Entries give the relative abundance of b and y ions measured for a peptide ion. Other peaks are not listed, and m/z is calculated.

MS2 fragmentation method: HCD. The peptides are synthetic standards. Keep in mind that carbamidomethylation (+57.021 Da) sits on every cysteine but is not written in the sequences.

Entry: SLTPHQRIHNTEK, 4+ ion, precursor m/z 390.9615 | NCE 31
388.2074 ... 100 [y9³⁺]
581.8074 ... 89 [y9²⁺]
420.5583 ... 65 [y10³⁺]
513.2780 ... 58 [y8²⁺]
630.3338 ... 56 [y10²⁺]
147.1128 ... 35 [y1]
201.1234 ... 31 [b2]
472.2444 ... 25 [b12³⁺]
491.2460 ... 15 [y4]
454.2408 ... 14 [y11³⁺]
377.2031 ... 13 [y3]
449.2487 ... 10 [y7²⁺]
628.3049 ... 8 [y5]
1025.5487 ... 7 [y8]
276.1554 ... 6 [y2]
897.4901 ... 5 [y7]

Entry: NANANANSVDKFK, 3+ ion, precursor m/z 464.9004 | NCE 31
186.0873 ... 100 [b2]
537.3031 ... 48 [y4]
547.2855 ... 40 [y10²⁺]
723.4036 ... 40 [y6]
604.3069 ... 35 [y11²⁺]
837.4465 ... 33 [y7]
294.1812 ... 32 [y2]
147.1128 ... 30 [y1]
511.7669 ... 29 [y9²⁺]
422.2762 ... 25 [y3]
908.4836 ... 25 [y8]
454.7455 ... 22 [y8²⁺]
1022.5266 ... 22 [y9]
639.8255 ... 19 [y12²⁺]
636.3715 ... 18 [y5]
300.1302 ... 16 [b3]
371.1674 ... 13 [b4]
419.2269 ... 11 [y7²⁺]
362.2054 ... 10 [y6²⁺]
485.2103 ... 6 [b5]
556.2474 ... 6 [b6]
318.6894 ... 3 [y5²⁺]
1093.5636 ... 3 [y10]
211.6417 ... 2 [y3²⁺]
269.1552 ... 2 [y4²⁺]

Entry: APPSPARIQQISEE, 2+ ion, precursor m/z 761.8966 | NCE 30
1354.6962 ... 100 [y12]
726.3781 ... 91 [y13²⁺]
169.0972 ... 52 [b2]
1170.6113 ... 27 [y10]
523.7907 ... 20 [b10²⁺]
1159.6582 ... 17 [b11]
677.8517 ... 16 [y12²⁺]
353.1819 ... 15 [b4]
364.1351 ... 13 [y3]
580.3328 ... 13 [b11²⁺]
918.5156 ... 13 [b9]
1046.5741 ... 13 [b10]
1257.6433 ... 13 [y11]
266.1499 ... 8 [b3]
688.3701 ... 8 [b13²⁺]
148.0604 ... 7 [y1]
277.1030 ... 6 [y2]
623.8488 ... 6 [b12²⁺]
1246.6902 ... 6 [b12]
477.2191 ... 4 [y4]
585.8093 ... 4 [y10²⁺]
790.4570 ... 4 [b8]
629.3253 ... 2 [y11²⁺]
677.3729 ... 2 [b7]

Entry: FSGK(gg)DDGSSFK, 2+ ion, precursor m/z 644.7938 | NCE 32
755.3206 ... 100 [y7]
1054.4800 ... 64 [y9]
527.7437 ... 38 [y9²⁺]
640.2937 ... 36 [y6]
571.2596 ... 35 [y10²⁺]
499.2329 ... 33 [y8²⁺]
1141.5120 ... 33 [y10]
525.2667 ... 32 [y5]
147.1128 ... 24 [y1]
997.4585 ... 22 [y8]
235.1077 ... 21 [b2]
294.1812 ... 17 [y2]
381.2133 ... 14 [y3]
534.2671 ... 7 [b4]
468.2453 ... 6 [y4]
649.2940 ... 5 [b5]
764.3210 ... 4 [b6]
908.3745 ... 4 [b8]
995.4065 ... 4 [b9]

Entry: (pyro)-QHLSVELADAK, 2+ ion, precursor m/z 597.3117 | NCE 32
249.0982 ... 100 [b2]
832.4411 ... 51 [y8]
362.1823 ... 35 [b3]
218.1499 ... 29 [y2]
945.5251 ... 27 [y9]
646.3406 ... 25 [y6]
449.2143 ... 20 [b4]
147.1128 ... 18 [y1]
677.3253 ... 17 [b6]
745.4091 ... 15 [y7]
517.2980 ... 13 [y5]
404.2140 ... 12 [y4]
333.1768 ... 11 [y3]
790.4094 ... 7 [b7]
976.4734 ... 7 [b9]
548.2827 ... 5 [b5]
339.1663 ... 3 [b6²⁺]
861.4465 ... 3 [b8]
541.7957 ... 2 [y10²⁺]
1047.5105 ... 1 [b10]

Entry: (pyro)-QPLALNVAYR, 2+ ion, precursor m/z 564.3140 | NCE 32
622.3307 ... 100 [y5]
735.4148 ... 71 [y6]
393.2133 ... 52 [b4]
409.2194 ... 34 [y3]
508.2878 ... 28 [y4]
806.4519 ... 27 [y7]
175.1190 ... 22 [y1]
322.1761 ... 16 [b3]
209.0921 ... 15 [b2]
338.1823 ... 13 [y2]
919.5359 ... 12 [y8]
506.2973 ... 7 [b5]
719.4086 ... 7 [b7]

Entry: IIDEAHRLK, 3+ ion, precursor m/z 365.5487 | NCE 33
624.3940 ... 100 [y5]
553.3569 ... 89 [y4]
868.4636 ... 89 [y7]
434.7354 ... 78 [y7²⁺]
753.4366 ... 57 [y6]
416.2980 ... 43 [y3]
312.7007 ... 42 [y5²⁺]
277.1821 ... 29 [y4²⁺]
377.2219 ... 24 [y6²⁺]
491.2774 ... 23 [y8²⁺]
147.1128 ... 16 [y1]
260.1969 ... 8 [y2]
227.1754 ... 4 [b2]
418.2247 ... 2 [b7²⁺]
835.4421 ... 2 [b7]
342.2024 ... 1 [b3]

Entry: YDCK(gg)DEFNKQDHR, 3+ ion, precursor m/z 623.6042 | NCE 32
312.1779 ... 100 [y2]
853.3710 ... 46 [y12²⁺]
795.8575 ... 37 [y11²⁺]
555.2634 ... 26 [y4]
175.1190 ... 19 [y1]
594.7733 ... 16 [y9²⁺]
279.0975 ... 15 [b2]
683.3583 ... 13 [y5]
715.8422 ... 13 [y10²⁺]
427.2048 ... 12 [y3]
797.4012 ... 11 [y6]
1188.5392 ... 10 [y9]
537.2598 ... 9 [y8²⁺]
1073.5123 ... 8 [y8]
472.7385 ... 7 [y7²⁺]
944.4697 ... 7 [y7]
439.1282 ... 5 [b3]
399.2043 ... 4 [y6²⁺]
925.3356 ... 4 [b6]
681.2661 ... 3 [b4]
779.3174 ... 3 [b11²⁺]
342.1828 ... 2 [y5²⁺]
1072.4041 ... 2 [b7]

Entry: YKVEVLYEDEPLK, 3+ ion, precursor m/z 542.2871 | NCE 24
893.4251 ... 100 [y7]
730.3618 ... 85 [y6]
619.3450 ... 66 [b5]
732.4291 ... 65 [b6]
601.3192 ... 49 [y5]
447.2162 ... 45 [y7²⁺]
357.2496 ... 23 [y3]
147.1128 ... 10 [y1]
366.7182 ... 10 [b6²⁺]
486.2922 ... 10 [y4]
520.2766 ... 10 [b4]
503.7582 ... 9 [y8²⁺]
895.4924 ... 9 [b7]
1006.5092 ... 7 [y8]
292.1656 ... 5 [b2]
310.1761 ... 5 [b5²⁺]
448.2498 ... 4 [b7²⁺]
683.3323 ... 4 [b11²⁺]
365.6845 ... 3 [y6²⁺]
391.2340 ... 3 [b3]
260.1969 ... 2 [y2]
570.2846 ... 1 [b9²⁺]

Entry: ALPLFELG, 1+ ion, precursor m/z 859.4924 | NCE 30
675.3712 ... 100 [y6]
282.1812 ... 87 [b3]
671.3763 ... 68 [b6]
395.2653 ... 32 [b4]
189.1234 ... 26 [y2]
542.3337 ... 26 [b5]
465.2344 ... 19 [y4]
185.1284 ... 18 [b2]
784.4603 ... 6 [b7]
578.3184 ... 3 [y5]

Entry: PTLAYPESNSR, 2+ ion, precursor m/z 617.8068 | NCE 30
689.3213 ... 100 [y6]
852.3846 ... 43 [y7]
923.4218 ... 37 [y8]
1036.5059 ... 28 [y9]
383.2289 ... 22 [b4]
199.1077 ... 19 [b2]
312.1918 ... 16 [b3]
1137.5535 ... 15 [y10]
546.2922 ... 8 [b5]
463.2259 ... 5 [y4]
175.1190 ... 4 [y1]
345.1643 ... 3 [y6²⁺]
426.6960 ... 3 [y7²⁺]
592.2686 ... 3 [y5]

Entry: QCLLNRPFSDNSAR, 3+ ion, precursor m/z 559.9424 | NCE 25
582.2812 ... 100 [y10²⁺]
638.8233 ... 88 [y11²⁺]
695.3653 ... 74 [y12²⁺]
525.2598 ... 21 [y9²⁺]
775.3806 ... 12 [y13²⁺]
289.0965 ... 8 [b2]
649.2900 ... 7 [y6]
893.4112 ... 7 [y8]
447.2310 ... 6 [y4]
562.2579 ... 4 [y5]
402.1806 ... 3 [b3]
175.1190 ... 2 [y1]
447.2092 ... 2 [y8²⁺]
796.3584 ... 2 [y7]
333.1881 ... 1 [y3]

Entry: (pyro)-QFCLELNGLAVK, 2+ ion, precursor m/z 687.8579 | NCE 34
419.1384 ... 100 [b3]
843.4935 ... 38 [y8]
714.4509 ... 35 [y7]
147.1128 ... 30 [y1]
601.3668 ... 19 [y6]
956.5775 ... 18 [y9]
317.2183 ... 16 [y3]
487.3239 ... 12 [y5]
246.1812 ... 11 [y2]
532.2224 ... 11 [b4]
259.1077 ... 7 [b2]
945.4135 ... 7 [b8]

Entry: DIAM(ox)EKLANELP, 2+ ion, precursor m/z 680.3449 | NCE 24
566.2712 ... 100 [b10²⁺]
116.0706 ... 57 [y1]
1131.5350 ... 44 [b10]
1244.6191 ... 35 [b11]
622.8132 ... 19 [b11²⁺]
229.1547 ... 11 [y2]
888.4495 ... 9 [b8]
229.1183 ... 8 [b2]
501.7499 ... 6 [b9²⁺]
300.1554 ... 5 [b3]
1002.4924 ... 5 [b9]
576.2334 ... 4 [b5]
447.1908 ... 3 [b4]
656.3614 ... 3 [y6]
817.4124 ... 3 [b7]
444.7284 ... 2 [b8²⁺]
1060.5343 ... 2 [y9]